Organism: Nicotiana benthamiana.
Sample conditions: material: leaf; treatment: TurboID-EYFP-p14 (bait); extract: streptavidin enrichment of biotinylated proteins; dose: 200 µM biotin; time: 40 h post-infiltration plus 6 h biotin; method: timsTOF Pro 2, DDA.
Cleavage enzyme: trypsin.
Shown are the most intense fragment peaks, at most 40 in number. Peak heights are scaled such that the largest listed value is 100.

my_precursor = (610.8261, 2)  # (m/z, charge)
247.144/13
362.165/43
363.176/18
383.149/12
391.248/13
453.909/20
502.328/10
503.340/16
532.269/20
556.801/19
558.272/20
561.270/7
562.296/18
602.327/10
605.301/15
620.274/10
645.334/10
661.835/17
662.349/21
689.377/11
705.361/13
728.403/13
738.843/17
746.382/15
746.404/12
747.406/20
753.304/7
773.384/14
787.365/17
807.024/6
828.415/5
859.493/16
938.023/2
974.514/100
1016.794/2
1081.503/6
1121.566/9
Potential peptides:
  VFDIEDIGKGK (confident, 99%)
Elemental formula: C55H89N13O18
Mass error: -5.9 ppm
Share of listed intensity explained: 38%
Backbone bonds with an ion: 5 of 10
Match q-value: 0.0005
Precursor neutral mass: 1219.638 Da
Stretches of unproven order: E5-D6, I7-K11
Annotated peaks: b2 at 247.144, b3 at 362.165, y5 at 502.328, precursor-NH3++ at 602.327, y7-H2O at 728.403, y7 at 746.404, y8 at 859.493, y9 at 974.514, y10 at 1121.566